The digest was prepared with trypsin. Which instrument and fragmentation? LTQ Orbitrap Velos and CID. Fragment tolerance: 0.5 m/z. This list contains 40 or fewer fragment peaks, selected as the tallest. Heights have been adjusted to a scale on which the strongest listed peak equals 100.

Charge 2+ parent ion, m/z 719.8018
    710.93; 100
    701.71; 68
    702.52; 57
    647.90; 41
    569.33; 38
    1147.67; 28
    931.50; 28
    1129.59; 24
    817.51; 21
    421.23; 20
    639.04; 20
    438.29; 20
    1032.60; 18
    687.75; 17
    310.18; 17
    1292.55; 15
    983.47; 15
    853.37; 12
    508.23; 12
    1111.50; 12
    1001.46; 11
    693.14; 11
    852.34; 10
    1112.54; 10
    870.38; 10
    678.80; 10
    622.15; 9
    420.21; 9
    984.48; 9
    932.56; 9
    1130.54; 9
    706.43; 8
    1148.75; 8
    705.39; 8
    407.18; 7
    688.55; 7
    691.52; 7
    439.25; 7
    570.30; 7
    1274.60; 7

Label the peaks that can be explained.
y2 +YK 310.18, y3 +Q 438.29, y4 +M 569.33, y6 +TF 817.51, y7 +N 931.50, y8 +T 1032.60, y9 +D 1147.67, y10 2+ +M[+15.9949] 647.90, y11 2+ +S 691.52, b4 407.18, b5 +T 508.23, b6 +N 622.15, b8 +TF 870.38, b9 +M 1001.46, b11 +QY 1292.55, y3-H2O 420.21, y3-NH3 421.23, y10-H2O 2+ 639.04, b7-H2O 705.39, b7-NH3 706.43, b8-H2O 852.34, b8-NH3 853.37, b9-H2O 983.47, b10-H2O 1111.50, b11-H2O 1274.60, y9-H2O or b10 1129.59, prec-H2O 2+ 710.93, y3 iso1 439.25, y4 iso1 570.30, y7 iso1 932.56, b9-H2O iso1 984.48, b10-H2O iso1 1112.54, y9 iso1 1148.75

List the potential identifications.
GSM[+15.9949]DTNTFMQYK
Conf.: secure